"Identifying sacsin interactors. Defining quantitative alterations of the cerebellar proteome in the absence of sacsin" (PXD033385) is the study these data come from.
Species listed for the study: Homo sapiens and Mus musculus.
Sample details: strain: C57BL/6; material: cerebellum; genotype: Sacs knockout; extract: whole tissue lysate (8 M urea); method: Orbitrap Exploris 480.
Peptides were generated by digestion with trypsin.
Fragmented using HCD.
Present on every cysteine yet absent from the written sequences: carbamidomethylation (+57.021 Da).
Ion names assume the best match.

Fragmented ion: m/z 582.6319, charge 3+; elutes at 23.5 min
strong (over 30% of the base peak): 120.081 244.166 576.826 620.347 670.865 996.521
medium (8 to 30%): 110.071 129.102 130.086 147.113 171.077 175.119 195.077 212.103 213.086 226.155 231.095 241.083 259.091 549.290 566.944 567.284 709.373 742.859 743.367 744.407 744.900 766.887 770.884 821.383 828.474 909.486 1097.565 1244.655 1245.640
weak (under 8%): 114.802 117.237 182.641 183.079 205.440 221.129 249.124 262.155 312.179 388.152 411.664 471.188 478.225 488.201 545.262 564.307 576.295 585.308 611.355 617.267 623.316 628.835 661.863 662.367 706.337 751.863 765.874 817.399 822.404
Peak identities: 147.113 y1 +K, 244.166 y2 +P, 828.474 y7, 576.826 y11^2, 620.347 y12^2 +S, 670.865 y13^2 +T, 744.407 y14^2 +F, 259.091 b2 +EE, 751.863 b14^2, 129.102 y1-H2O, 130.086 y1-NH3, 226.155 y2-H2O, 661.863 y13-H2O^2, 662.367 y13-NH3^2, 241.083 b2-H2O, 388.152 b3-H2O, 742.859 b14-H2O^2, 743.367 b14-NH3^2, 231.095 a2, 212.103 internal GGP, 213.086 internal DP, 221.129 internal FT-CO, 249.124 internal FT, 120.081 F immonium
Candidate sequences: {"EEFTSGGPLGQKRDPK": 0.90}
Mods: none
Intensity explained: 58%
Backbone bonds with an ion: 7 of 15
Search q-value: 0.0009
Neutral mass: 1744.874 Da
Residues whose order the peaks leave open: G6-L9, G10-D14